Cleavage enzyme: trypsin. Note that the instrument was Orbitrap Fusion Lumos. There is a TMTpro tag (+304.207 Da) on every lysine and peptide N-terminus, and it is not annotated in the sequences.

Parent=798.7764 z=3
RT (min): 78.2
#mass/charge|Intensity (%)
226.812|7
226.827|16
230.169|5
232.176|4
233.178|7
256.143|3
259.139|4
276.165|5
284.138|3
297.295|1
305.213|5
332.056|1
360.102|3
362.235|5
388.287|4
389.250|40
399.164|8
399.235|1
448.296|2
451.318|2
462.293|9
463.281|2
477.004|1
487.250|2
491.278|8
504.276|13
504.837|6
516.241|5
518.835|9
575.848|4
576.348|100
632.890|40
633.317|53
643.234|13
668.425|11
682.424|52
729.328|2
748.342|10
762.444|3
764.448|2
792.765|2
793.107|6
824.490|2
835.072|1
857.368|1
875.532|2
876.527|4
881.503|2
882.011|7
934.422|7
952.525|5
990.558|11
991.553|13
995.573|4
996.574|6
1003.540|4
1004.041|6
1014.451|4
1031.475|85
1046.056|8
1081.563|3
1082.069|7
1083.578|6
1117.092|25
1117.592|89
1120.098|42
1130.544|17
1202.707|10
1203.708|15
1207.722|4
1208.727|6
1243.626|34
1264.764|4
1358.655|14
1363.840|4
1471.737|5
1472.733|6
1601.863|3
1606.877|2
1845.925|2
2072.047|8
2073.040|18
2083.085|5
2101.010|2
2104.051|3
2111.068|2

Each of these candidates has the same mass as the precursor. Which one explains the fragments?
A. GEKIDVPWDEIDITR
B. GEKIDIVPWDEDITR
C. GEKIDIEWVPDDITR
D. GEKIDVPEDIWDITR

GEKIDIVPWDEDITR, option B.

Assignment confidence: 0.99
What each peak is: internal PW-CO 256.14 | y2-NH3 259.14 | y2 276.17 | internal PW 284.14 | tag ion 305.21 | internal DED 360.10 | b1 362.24 | y3 389.25 | internal PWD 399.16 | b3++ 462.29 | a2 463.28 | y4-NH3 487.25 | b2 491.28 | y4 504.28 | y8++ 516.24 | b4++ 518.84 | b5++ 576.35 | b6++ 632.89 | y5 633.32 | internal PWDED 643.23 | b7++ 682.42 | y6 748.34 | precursor-H2O+++ 792.77 | precursor-H2O+++ isotope 793.11 | b10++ 881.50 | y7 934.42 | y13++ 952.53 | b12++ 1003.54 | b12++ isotope 1004.04 | y8-NH3 1014.45 | y8 1031.48 | y9 1130.54 | y10 1243.63 | b6 1264.76 | y11 1358.66 | b7 1363.84 | y12 1471.74 | y12 isotope 1472.73